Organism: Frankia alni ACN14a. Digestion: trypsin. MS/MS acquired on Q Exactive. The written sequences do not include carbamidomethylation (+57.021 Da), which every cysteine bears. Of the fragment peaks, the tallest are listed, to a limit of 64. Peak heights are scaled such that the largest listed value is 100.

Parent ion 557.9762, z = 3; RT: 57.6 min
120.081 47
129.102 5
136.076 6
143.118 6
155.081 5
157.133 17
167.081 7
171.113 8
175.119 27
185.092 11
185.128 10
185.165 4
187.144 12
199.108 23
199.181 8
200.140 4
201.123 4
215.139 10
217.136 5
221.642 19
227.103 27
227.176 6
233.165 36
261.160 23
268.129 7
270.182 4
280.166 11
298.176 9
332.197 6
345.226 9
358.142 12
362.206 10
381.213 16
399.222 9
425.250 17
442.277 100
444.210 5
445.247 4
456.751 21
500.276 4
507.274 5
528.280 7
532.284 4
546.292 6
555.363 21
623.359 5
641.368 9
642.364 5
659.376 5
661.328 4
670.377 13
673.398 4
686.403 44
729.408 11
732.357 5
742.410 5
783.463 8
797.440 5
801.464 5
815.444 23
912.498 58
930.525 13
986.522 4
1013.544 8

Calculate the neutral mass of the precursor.
1670.907 Da, the result of (m/z minus 1.00728) times 3.

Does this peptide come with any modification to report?
No, nothing to report.

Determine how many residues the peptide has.
Length: 15 residues.

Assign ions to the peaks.
F immonium at 120.081 | internal-GL-CO at 143.118 | internal-PG at 155.081 | internal-PS-H2O at 167.081 | internal-GL at 171.113 | y1 at 175.119 | internal-PS at 185.092 | internal-LT-CO at 187.144 | internal-TP at 199.108 | internal-SI at 201.123 | internal-LT at 215.139 | y4++ at 221.642 | internal-PE at 227.103 | a2 at 233.165 | b2 at 261.160 | internal-PSI-H2O at 280.166 | internal-PSI at 298.176 | y3 at 345.226 | internal-PEM at 358.142 | b3 at 362.206 | y7-H2O++ at 399.222 | y4-NH3 at 425.250 | y4 at 442.277 | y8++ at 456.751 | y9++ at 507.274 | b5-H2O at 528.280 | b5 at 546.292 | y5 at 555.363 | b6-H2O at 641.368 | b6 at 659.376 | y6 at 686.403 | b7-H2O at 742.410 | y7-H2O at 797.440 | y7 at 815.444 | y8 at 912.498 | b9 at 986.522 | y9 at 1013.544

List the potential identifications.
FLTPSITPEMLPGLR
Confidence: 0.99
Other possibilities: n/a

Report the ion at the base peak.
m/z 442.277 is labelled y4, which refers to the last 4 residues (PGLR), charge 1+.

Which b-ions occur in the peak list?
b2, b3, b5, b6 and b9.

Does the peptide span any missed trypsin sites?
No.